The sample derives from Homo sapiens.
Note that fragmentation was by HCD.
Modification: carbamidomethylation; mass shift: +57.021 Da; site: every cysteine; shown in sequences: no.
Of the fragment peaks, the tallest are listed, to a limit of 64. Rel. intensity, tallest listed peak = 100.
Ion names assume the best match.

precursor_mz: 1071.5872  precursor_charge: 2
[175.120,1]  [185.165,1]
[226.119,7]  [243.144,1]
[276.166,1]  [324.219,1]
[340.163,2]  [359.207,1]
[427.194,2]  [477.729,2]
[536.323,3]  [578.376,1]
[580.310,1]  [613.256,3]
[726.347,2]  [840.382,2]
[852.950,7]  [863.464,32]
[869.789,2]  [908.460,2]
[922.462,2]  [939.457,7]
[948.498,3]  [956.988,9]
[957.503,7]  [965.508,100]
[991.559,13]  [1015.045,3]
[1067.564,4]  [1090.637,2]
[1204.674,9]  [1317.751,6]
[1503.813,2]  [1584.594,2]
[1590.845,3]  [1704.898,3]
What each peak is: 175.120 -> y1 +R; 276.166 -> y2 +T; 536.323 -> y4 +FI; 863.464 -> y7 +PTE; 991.559 -> y8 +K; 1090.637 -> y9 +V; 1204.674 -> y10 +N; 1317.751 -> y11 +I; 1503.813 -> y13 +GE; 1590.845 -> y14 +S; 1704.898 -> y15 +N; 852.950 -> y15++; 965.508 -> y17++ +PQ; 1015.045 -> y18++ +V; 908.460 -> y16-NH3++; 956.988 -> y17-NH3++; 185.165 -> a2; 226.119 -> PQ internal; 340.163 -> PQN internal; 427.194 -> PQNS internal; 613.256 -> PQNSGE internal
Plausible peptides:
- IVPQNSGEINVKPTEFITR (99%)
Elemental formula: C95H156N26O30; Explained intensity: 85%; Cleavages seen: 13 of 18; Order not shown by the fragments: P3-Q4, G7-E8, P13-E15, F16-I17